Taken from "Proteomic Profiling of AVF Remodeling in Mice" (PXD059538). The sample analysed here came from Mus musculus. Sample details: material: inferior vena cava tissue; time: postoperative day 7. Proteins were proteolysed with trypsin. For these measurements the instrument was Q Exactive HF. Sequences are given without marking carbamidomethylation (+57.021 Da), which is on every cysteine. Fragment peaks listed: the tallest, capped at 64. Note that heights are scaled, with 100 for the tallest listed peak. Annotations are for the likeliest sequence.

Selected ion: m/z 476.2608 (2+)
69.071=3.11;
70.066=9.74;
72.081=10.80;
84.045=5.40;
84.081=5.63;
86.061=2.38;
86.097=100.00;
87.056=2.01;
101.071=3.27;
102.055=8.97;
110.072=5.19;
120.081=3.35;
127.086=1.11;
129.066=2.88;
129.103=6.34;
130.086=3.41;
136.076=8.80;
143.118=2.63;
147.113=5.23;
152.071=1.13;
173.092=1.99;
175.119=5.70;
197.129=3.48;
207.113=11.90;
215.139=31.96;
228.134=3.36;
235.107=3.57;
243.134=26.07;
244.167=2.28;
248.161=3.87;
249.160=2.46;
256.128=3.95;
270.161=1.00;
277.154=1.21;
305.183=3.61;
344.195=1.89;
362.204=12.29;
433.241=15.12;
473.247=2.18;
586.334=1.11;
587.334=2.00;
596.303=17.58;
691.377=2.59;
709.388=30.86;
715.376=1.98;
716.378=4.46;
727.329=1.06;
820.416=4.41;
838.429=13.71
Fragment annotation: y1 = 147.113; y2 = 248.161; y3 = 305.183; y4 = 362.204; y5 = 433.241; y6 = 596.303; y7 = 709.388; y8 = 838.429; b2 = 243.134; y1-H2O = 129.103; y1-NH3 = 130.086; y4-H2O = 344.195; y4-NH3++ = 173.092; y7-H2O = 691.377; y8-H2O = 820.416; a2 = 215.139; int AG-CO = 101.071; int AG = 129.066; int YA-CO = 207.113; int YA = 235.107; int LY-CO = 249.160; int LY = 277.154; E-H2O immonium = 84.045; K-NH3 immonium = 84.081; L/I immonium = 86.097; E immonium = 102.055; Y immonium = 136.076
Assignment: IELYAGGTK, 99%
Theoretical neutral mass: 950.5073 Da
Cleavages seen: 8 of 8
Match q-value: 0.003
Neutral mass: 950.507 Da
Residues the ladder does not order: none